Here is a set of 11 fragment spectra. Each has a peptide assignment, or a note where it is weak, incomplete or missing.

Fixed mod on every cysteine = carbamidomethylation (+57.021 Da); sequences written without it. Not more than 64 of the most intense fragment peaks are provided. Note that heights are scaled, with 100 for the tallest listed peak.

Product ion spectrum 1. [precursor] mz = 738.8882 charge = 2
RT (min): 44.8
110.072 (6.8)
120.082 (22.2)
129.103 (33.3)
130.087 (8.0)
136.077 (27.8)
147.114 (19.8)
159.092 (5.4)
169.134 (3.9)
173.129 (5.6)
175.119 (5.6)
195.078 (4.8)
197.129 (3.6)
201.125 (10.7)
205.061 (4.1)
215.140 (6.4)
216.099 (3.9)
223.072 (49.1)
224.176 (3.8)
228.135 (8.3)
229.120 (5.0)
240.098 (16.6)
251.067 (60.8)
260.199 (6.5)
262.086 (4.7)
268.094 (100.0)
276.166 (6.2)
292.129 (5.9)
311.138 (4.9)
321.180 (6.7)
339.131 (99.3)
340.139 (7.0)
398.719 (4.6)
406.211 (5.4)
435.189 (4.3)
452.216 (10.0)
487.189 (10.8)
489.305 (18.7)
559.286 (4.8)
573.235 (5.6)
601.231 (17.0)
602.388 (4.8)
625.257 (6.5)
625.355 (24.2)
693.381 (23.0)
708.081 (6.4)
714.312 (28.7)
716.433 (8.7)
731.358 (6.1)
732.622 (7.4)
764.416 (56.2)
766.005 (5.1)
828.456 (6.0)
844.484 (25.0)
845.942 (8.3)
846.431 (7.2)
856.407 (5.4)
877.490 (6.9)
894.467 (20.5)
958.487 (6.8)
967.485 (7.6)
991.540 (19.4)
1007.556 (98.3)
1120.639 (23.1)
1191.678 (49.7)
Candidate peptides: {"[Acetyl]-QDAIYQNLTQLK": "almost certain"}
Peak labels: 147.114 = y(1), 260.199 = y(2), 489.305 = y(4), 602.388 = y(5), 716.433 = y(6), 844.484 = y(7), 1007.556 = y(8), 1120.639 = y(9), 1191.678 = y(10), 129.103 = y(1)-H2O, 130.087 = y(1)-NH3, 268.094 = b(2)-H2O, 339.131 = b(3)-H2O, 452.216 = b(4)-H2O, 197.129 = int LT-H2O, 215.140 = int LT, 228.135 = int NL, 292.129 = int YQ, 136.077 = immonium Y

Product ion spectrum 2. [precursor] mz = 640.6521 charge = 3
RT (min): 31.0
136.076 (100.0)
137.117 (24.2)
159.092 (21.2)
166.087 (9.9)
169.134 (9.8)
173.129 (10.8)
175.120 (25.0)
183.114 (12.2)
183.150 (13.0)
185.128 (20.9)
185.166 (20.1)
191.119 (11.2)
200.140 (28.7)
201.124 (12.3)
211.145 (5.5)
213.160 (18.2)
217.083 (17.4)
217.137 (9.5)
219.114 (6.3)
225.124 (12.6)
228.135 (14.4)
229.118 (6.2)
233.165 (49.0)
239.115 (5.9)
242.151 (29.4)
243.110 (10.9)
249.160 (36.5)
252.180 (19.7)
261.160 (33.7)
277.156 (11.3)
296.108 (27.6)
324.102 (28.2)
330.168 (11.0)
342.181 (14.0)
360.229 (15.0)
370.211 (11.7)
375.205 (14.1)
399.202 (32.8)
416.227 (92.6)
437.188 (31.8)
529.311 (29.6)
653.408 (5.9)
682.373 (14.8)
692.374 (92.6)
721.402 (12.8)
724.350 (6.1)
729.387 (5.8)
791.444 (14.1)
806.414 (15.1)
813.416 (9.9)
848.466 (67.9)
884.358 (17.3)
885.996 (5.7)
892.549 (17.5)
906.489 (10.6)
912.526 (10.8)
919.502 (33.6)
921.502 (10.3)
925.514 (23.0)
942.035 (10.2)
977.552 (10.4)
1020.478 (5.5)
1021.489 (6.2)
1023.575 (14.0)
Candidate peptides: {"CYLYGTGSVAGVYLPGSR": "almost certain"}
Peak labels: 175.120 = y(1), 416.227 = y(4), 529.311 = y(5), 692.374 = y(6), 791.444 = y(7), 848.466 = y(8), 919.502 = y(9), 324.102 = b(2), 437.188 = b(3), 399.202 = y(4)-NH3, 884.358 = b(8)-H2O, 296.108 = a(2), 183.150 = int LP-CO, 211.145 = int LP, 228.135 = int VAG, 249.160 = int YL-CO, 277.156 = int YL, 136.076 = immonium Y

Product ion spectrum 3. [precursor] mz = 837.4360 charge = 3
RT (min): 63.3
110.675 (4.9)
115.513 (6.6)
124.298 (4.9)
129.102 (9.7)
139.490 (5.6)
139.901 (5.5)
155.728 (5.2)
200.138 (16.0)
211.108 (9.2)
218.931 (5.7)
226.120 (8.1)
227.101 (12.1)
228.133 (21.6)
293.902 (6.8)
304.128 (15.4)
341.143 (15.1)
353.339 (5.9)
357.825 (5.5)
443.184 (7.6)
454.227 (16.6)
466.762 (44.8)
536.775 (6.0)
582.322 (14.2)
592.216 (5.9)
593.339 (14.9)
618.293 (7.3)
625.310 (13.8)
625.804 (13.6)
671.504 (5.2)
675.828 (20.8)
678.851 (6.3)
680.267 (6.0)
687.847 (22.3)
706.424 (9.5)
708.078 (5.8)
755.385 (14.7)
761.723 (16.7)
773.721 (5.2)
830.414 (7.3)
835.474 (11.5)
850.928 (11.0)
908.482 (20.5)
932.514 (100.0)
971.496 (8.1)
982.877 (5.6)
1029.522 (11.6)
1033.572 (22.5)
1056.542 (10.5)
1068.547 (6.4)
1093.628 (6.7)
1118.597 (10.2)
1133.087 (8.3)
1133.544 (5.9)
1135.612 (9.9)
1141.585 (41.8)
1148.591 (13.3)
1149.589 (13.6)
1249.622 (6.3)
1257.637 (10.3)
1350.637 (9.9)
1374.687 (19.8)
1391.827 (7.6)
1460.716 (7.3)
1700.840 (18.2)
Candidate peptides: {"INPQDIKPAASPEDTPELSAFLR selected as M+1": "highly likely"}
Peak labels: 593.339 = y(5), 706.424 = y(6), 835.474 = y(7), 932.514 = y(8), 466.762 = y(8)(2+), 1033.572 = y(9), 1148.591 = y(10), 1374.687 = y(12), 687.847 = y(12)(2+), 1700.840 = y(16), 850.928 = y(16)(2+), 1141.585 = y(21)(2+), 228.133 = b(2), 1135.612 = b(11), 678.851 = y(12)-H2O(2+), 1133.087 = y(21)-NH3(2+), 211.108 = b(2)-NH3, 1118.597 = b(11)-NH3, 200.138 = a(2), 226.120 = int PQ, 227.101 = int PE, 341.143 = int PQD, 454.227 = int PQDI, 582.322 = int PQDIK, 1149.589 = y(10) 13C

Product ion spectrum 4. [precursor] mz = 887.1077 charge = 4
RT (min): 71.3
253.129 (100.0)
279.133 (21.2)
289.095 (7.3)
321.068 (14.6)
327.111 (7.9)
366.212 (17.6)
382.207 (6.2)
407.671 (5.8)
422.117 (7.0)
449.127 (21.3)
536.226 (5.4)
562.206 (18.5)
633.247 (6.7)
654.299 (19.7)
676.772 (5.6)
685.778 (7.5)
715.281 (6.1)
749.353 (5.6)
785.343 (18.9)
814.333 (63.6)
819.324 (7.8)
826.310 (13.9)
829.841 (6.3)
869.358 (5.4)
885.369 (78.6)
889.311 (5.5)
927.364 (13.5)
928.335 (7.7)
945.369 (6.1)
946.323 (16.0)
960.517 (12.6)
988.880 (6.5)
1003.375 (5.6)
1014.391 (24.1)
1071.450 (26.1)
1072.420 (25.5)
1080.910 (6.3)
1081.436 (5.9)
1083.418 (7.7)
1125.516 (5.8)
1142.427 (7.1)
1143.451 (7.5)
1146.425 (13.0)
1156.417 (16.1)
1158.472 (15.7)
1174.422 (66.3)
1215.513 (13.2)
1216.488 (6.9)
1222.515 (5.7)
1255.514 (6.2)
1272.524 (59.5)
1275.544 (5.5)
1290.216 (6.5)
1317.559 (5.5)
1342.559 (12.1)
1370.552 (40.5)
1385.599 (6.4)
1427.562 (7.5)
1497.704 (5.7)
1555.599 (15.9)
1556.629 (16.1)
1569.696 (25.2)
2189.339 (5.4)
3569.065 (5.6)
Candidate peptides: {"DIGCDQHTSCPVGQTCCPSLGGSWACCQLPH": "almost certain"}
Peak labels: 253.129 = y(2), 366.212 = y(3), 654.299 = y(5), 814.333 = y(6), 407.671 = y(6)(2+), 885.369 = y(7), 1071.450 = y(8), 536.226 = y(8)(2+), 1158.472 = y(9), 1215.513 = y(10), 1272.524 = y(11), 1385.599 = y(12), 1569.696 = y(14), 785.343 = y(14)(2+), 945.369 = y(16)(2+), 826.310 = b(7), 927.364 = b(8), 1014.391 = b(9), 1174.422 = b(10), 1370.552 = b(12), 685.778 = b(12)(2+), 1427.562 = b(13), 1555.599 = b(14), 988.880 = b(17)(2+), 1080.910 = b(19)(2+), 1255.514 = y(11)-NH3, 1156.417 = b(10)-H2O, 676.772 = b(12)-H2O(2+), 1146.425 = a(10), 289.095 = int CQ, 321.068 = int CC, 382.207 = int PVGQ, 422.117 = int TCC, 449.127 = int CCQ, 562.206 = int CCQL

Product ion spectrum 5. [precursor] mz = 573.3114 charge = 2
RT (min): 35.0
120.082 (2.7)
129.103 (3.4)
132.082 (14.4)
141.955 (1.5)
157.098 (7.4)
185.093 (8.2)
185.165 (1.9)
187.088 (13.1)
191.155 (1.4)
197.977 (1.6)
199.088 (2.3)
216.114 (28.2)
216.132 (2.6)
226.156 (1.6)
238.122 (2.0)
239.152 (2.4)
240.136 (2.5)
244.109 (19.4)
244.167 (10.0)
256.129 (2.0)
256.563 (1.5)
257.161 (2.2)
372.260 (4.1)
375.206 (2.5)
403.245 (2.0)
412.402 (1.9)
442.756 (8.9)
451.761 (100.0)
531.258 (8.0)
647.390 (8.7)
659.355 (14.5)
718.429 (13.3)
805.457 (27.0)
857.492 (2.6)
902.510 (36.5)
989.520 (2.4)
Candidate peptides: {"GWPSAFQKPK": "almost certain"}
Peak labels: 244.167 = y(2), 372.260 = y(3), 647.390 = y(5), 718.429 = y(6), 805.457 = y(7), 902.510 = y(8), 451.761 = y(8)(2+), 244.109 = b(2), 129.103 = y(1)-H2O, 226.156 = y(2)-H2O, 442.756 = y(8)-H2O(2+), 216.114 = a(2), 157.098 = int PS-CO, 185.093 = int PS, 256.129 = int PSA, 257.161 = int QK, 531.258 = int PSAFQ, 659.355 = int PSAFQK, 120.082 = immonium F

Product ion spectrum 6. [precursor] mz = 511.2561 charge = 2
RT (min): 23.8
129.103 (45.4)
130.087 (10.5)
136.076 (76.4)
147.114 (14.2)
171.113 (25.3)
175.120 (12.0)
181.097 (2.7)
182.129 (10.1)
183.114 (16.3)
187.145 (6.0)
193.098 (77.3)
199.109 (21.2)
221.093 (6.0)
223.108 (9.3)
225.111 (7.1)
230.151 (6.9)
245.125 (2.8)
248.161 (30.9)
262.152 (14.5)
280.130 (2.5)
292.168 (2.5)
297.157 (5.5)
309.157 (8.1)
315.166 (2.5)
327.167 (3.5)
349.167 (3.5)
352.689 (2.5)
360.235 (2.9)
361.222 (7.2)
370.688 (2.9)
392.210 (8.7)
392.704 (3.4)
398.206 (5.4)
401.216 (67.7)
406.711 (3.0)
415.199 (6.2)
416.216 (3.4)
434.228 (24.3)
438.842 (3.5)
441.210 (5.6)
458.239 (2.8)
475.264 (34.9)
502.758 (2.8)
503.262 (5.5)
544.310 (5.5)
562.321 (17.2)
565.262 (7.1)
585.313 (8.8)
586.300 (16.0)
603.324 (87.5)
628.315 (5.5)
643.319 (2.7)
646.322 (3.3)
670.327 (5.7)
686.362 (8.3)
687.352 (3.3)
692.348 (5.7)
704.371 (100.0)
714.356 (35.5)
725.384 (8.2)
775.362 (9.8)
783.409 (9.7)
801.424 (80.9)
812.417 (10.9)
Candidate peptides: {"GYPTQNVSR": "almost certain"}
Peak labels: 175.120 = y(1), 262.152 = y(2), 361.222 = y(3), 475.264 = y(4), 603.324 = y(5), 704.371 = y(6), 352.689 = y(6)(2+), 801.424 = y(7), 401.216 = y(7)(2+), 221.093 = b(2), 245.125 = y(2)-NH3, 458.239 = y(4)-NH3, 585.313 = y(5)-H2O, 586.300 = y(5)-NH3, 686.362 = y(6)-H2O, 783.409 = y(7)-H2O, 392.210 = y(7)-H2O(2+), 392.704 = y(7)-NH3(2+), 193.098 = a(2), 171.113 = int PT-CO, 181.097 = int PT-H2O, 199.109 = int PT, 309.157 = int PTQ-H2O, 327.167 = int PTQ, 441.210 = int PTQN, 136.076 = immonium Y

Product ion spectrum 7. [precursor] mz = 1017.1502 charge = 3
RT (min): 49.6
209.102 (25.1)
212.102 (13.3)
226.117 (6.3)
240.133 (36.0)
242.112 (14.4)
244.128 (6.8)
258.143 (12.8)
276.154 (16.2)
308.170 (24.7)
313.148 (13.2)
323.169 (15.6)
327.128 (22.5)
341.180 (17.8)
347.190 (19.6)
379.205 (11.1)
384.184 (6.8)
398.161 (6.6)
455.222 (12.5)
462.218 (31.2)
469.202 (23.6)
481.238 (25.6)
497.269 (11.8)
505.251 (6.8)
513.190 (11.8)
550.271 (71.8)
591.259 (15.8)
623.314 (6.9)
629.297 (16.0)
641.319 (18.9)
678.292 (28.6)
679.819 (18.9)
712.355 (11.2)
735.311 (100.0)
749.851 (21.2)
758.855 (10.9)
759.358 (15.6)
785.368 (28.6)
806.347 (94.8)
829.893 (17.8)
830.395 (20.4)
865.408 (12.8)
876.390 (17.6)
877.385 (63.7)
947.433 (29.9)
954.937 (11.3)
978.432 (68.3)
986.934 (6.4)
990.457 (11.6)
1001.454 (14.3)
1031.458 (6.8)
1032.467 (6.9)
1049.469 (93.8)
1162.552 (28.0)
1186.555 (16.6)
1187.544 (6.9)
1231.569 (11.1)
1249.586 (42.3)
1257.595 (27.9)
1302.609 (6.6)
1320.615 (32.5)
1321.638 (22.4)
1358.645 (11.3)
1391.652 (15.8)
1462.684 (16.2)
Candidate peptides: {"AHVAGNPGGDAAPAATGTAAAASLATAAGSEDAEK": "almost certain"}
Peak labels: 276.154 = y(2), 347.190 = y(3), 462.218 = y(4), 591.259 = y(5), 678.292 = y(6), 735.311 = y(7), 806.347 = y(8), 877.385 = y(9), 978.432 = y(10), 1049.469 = y(11), 1162.552 = y(12), 1249.586 = y(13), 1320.615 = y(14), 1391.652 = y(15), 1462.684 = y(16), 209.102 = b(2), 308.170 = b(3), 379.205 = b(4), 550.271 = b(6), 876.390 = b(10), 947.433 = b(11), 1186.555 = b(14), 1257.595 = b(15), 629.297 = b(15)(2+), 1358.645 = b(16), 679.819 = b(16)(2+), 758.855 = b(18)(2+), 829.893 = b(20)(2+), 865.408 = b(21)(2+), 258.143 = y(2)-H2O, 1031.458 = y(11)-H2O, 1231.569 = y(13)-H2O, 1302.609 = y(14)-H2O, 749.851 = b(18)-H2O(2+), 785.368 = b(19)-H2O(2+), 212.102 = int NP, 226.117 = int AAT-H2O, 240.133 = int AAP, 244.128 = int AAT, 327.128 = int PGGD, 341.180 = int PAAT, 469.202 = int PGGDAA, 759.358 = b(18)(2+) 13C, 830.395 = b(20)(2+) 13C, 1032.467 = y(11)-H2O 13C

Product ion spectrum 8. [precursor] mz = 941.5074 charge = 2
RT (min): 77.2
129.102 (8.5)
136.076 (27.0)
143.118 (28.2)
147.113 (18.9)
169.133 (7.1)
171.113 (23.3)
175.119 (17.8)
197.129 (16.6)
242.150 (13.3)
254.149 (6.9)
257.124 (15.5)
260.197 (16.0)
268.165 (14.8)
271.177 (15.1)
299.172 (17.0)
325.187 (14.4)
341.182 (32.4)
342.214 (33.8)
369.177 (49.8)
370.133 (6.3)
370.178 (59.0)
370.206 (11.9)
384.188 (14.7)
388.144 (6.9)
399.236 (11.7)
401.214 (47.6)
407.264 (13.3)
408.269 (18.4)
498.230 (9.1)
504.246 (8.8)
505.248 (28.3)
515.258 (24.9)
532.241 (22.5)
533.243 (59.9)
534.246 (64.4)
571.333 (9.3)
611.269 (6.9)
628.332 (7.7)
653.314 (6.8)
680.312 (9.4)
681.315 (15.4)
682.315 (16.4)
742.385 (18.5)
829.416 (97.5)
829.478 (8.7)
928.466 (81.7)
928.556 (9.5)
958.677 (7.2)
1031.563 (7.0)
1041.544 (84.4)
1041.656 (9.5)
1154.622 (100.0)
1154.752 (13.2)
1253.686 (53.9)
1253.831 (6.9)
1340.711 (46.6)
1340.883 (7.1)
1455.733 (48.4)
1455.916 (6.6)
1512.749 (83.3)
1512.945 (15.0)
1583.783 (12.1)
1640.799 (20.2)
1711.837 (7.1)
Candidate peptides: {"GLAGAGN[Deamidated]SVLLVSNLNPER": "almost certain"}
Peak labels: 175.119 = y(1), 401.214 = y(3), 515.258 = y(4), 742.385 = y(6), 829.416 = y(7), 171.113 = b(2), 242.150 = b(3), 299.172 = b(4), 370.206 = b(5), 384.188 = y(3)-NH3, 498.230 = y(4)-NH3, 143.118 = a(2), 271.177 = a(4), 342.214 = a(5), 257.124 = int AGAG, 325.187 = int LNP

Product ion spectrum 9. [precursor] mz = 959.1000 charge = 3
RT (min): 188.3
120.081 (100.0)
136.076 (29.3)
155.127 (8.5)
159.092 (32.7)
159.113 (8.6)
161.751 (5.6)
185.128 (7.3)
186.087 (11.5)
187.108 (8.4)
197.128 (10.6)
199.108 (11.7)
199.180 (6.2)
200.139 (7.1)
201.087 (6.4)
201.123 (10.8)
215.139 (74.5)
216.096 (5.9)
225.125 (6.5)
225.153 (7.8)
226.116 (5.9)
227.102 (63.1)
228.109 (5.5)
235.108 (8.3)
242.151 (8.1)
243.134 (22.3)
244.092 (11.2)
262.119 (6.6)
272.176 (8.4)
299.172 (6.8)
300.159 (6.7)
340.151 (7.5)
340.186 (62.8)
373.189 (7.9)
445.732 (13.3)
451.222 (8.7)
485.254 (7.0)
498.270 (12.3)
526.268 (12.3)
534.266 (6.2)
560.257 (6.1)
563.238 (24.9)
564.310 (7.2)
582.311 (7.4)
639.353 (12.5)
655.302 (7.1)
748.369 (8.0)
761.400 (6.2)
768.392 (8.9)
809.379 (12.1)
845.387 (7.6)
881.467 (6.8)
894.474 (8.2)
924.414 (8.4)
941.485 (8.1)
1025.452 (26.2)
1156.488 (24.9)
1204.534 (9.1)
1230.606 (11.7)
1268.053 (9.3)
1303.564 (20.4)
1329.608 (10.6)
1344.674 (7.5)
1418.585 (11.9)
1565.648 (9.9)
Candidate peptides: {"ELPELWLGQ[Deamidated]NEFDFMTDFVCKQQ": "less likely", "ELPELWLGQN[Deamidated]EFDFMTDFVCKQQ": "less likely", "ELPELWLGQNEFDFMTDFVCKQQ selected as M+1": "less likely"}
Peak labels (best match): 809.379 = y(6), 924.414 = y(7), 1025.452 = y(8), 1156.488 = y(9), 1303.564 = y(10), 1418.585 = y(11), 1565.648 = y(12), 243.134 = b(2), 340.186 = b(3), 582.311 = b(5), 768.392 = b(6), 881.467 = b(7), 225.125 = b(2)-H2O, 451.222 = b(4)-H2O, 564.310 = b(5)-H2O, 215.139 = a(2), 216.096 = int Q[Deamidated]N-CO, 227.102 = int PE, 244.092 = int Q[Deamidated]N, 120.081 = immonium F, 159.092 = immonium W

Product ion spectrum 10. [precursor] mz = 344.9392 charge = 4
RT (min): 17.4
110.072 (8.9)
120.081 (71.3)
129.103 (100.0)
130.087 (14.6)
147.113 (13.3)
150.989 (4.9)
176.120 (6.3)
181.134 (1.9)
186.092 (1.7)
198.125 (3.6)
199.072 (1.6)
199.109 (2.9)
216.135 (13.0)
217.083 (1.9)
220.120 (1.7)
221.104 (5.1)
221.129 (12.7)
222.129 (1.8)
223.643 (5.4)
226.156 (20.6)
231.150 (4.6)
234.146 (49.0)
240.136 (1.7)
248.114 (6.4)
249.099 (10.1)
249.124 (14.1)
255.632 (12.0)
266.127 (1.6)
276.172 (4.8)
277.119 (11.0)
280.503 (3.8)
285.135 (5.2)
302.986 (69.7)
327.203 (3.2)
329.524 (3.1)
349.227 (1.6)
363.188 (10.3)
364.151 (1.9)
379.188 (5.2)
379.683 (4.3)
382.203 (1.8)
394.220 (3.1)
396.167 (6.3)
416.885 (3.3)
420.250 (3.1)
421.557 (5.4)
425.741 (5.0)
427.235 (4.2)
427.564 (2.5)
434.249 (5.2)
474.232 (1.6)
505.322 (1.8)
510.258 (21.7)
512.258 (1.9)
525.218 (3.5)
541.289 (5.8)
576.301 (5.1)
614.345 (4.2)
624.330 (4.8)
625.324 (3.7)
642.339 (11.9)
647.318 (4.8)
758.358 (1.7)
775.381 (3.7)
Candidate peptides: {"PKTFKQHFESK": "almost certain"}
Peak labels: 147.113 = y(1), 234.146 = y(2), 363.188 = y(3), 510.258 = y(4), 255.632 = y(4)(2+), 647.318 = y(5), 775.381 = y(6), 576.301 = y(9)(2+), 427.235 = y(10)(3+), 226.156 = b(2), 327.203 = b(3), 434.249 = b(7)(2+), 129.103 = y(1)-H2O, 130.087 = y(1)-NH3, 216.135 = y(2)-H2O, 758.358 = y(6)-NH3, 379.188 = y(6)-H2O(2+), 379.683 = y(6)-NH3(2+), 199.072 = int ES-H2O, 217.083 = int ES, 221.129 = int TF-CO, 249.124 = int TF, 266.127 = int QH, 276.172 = int FK, 277.119 = int FE, 285.135 = int HF, 364.151 = int FES, 394.220 = int KQH, 541.289 = int FKQH, 110.072 = immonium H, 120.081 = immonium F

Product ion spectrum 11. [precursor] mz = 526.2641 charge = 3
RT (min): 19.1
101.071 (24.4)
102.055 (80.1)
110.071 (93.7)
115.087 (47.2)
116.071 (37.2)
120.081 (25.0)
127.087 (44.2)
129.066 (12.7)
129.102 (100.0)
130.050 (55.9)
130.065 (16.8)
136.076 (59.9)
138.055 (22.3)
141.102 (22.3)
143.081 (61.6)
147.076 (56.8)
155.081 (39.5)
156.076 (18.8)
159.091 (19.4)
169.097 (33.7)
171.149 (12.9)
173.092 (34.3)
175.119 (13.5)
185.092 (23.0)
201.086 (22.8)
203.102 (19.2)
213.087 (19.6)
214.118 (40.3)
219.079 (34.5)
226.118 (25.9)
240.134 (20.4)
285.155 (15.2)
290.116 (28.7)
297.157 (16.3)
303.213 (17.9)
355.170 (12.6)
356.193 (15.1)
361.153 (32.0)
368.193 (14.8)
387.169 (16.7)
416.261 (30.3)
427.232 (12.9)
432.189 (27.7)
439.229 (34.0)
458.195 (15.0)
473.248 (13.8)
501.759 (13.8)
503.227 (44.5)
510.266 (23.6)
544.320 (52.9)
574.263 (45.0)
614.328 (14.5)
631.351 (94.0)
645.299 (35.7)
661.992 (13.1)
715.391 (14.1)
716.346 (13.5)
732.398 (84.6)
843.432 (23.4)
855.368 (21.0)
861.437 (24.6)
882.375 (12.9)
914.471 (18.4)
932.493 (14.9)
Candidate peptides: {"AAAM[Oxidation]AAAAAETSQRIQ": "almost certain"}
Peak labels: 147.076 = y(1), 416.261 = y(3), 544.320 = y(4), 631.351 = y(5), 732.398 = y(6), 861.437 = y(7), 143.081 = b(2), 214.118 = b(3), 361.153 = b(4), 432.189 = b(5), 503.227 = b(6), 574.263 = b(7), 645.299 = b(8), 129.066 = y(1)-H2O, 130.050 = y(1)-NH3, 614.328 = y(5)-NH3, 843.432 = y(7)-H2O, 914.471 = y(8)-H2O, 297.157 = b(4)-CH4SO, 368.193 = b(5)-CH4SO, 439.229 = b(6)-CH4SO, 510.266 = b(7)-CH4SO, 115.087 = a(2), 173.092 = int AE-CO, 201.086 = int AE, 219.079 = int AM[Oxidation], 285.155 = int AAAA, 290.116 = int AAM[Oxidation], 473.248 = int TSQR, 101.071 = immonium Q, 102.055 = immonium E

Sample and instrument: This sample is of Homo sapiens origin. Fragmentation method: HCD.